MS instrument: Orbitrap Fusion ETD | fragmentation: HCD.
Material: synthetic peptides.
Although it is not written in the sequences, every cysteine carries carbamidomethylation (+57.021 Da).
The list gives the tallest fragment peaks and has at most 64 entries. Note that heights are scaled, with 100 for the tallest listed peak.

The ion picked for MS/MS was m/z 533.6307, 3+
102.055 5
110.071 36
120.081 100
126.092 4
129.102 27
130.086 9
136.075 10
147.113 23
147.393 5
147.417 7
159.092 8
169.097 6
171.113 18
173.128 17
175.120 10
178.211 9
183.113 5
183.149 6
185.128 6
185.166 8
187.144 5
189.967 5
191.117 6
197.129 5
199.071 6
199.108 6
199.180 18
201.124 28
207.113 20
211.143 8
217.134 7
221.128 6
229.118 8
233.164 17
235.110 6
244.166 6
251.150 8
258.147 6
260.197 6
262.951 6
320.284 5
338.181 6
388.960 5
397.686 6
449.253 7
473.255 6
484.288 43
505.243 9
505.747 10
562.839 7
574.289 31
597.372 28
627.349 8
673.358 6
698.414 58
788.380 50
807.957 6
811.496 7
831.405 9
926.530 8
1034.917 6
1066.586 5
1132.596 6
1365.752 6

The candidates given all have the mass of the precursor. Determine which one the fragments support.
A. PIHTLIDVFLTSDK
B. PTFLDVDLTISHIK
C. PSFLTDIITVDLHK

Candidate B. b and y ions that find a matching peak: 3 for A, 12 for B and 1 for C.

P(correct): 99%
Fragment matches: imm. H = 110.07 | imm. F = 120.08 | y1-H2O = 129.10 | y1-NH3 = 130.09 | y1 = 147.11 | a2 = 171.11 | int IS-CO = 173.13 | int IS-H2O = 183.11 | b2 = 199.11 | int IS = 201.12 | int LD = 229.12 | int HI = 251.15 | y2 = 260.20 | int ISH = 338.18 | y4 = 484.29 | b5 = 574.29 | y5 = 597.37 | y11 2+ = 627.35 | b6 = 673.36 | y6 = 698.41 | b7 = 788.38 | y7 = 811.50 | y8 = 926.53